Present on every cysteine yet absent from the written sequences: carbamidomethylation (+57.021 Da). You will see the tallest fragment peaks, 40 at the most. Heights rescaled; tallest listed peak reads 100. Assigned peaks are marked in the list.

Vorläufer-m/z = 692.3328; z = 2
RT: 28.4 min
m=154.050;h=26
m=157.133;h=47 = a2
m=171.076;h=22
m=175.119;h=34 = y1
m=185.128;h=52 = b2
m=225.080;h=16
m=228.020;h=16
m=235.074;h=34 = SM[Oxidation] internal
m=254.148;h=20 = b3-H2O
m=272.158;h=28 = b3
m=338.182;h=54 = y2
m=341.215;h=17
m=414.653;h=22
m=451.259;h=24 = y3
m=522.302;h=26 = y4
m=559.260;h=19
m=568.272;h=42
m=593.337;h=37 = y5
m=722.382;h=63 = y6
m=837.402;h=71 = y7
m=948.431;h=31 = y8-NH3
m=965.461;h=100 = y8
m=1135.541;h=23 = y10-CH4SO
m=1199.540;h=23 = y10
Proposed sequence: LASM[Oxidation]QDEAAIYR (almost certain, 99%)
Formula: C58H94N16O21S; Calculated mass: 1382.6500 Da; Precursor mass error: +0.7 ppm; Explained intensity: 79%; Backbone bonds with an ion: 10 of 11; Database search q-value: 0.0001; Measured neutral mass: 1382.651 Da; Order taken from the database: L1-A2

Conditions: The sample originates from Aspergillus brasiliensis CBS 101740. Conditions of this sample: strain: CBS 101740; material: conidia; treatment: pulsed light; dose: 1.24 J/cm2. Digestion of the proteins employed trypsin. Data acquired on Q Exactive HF.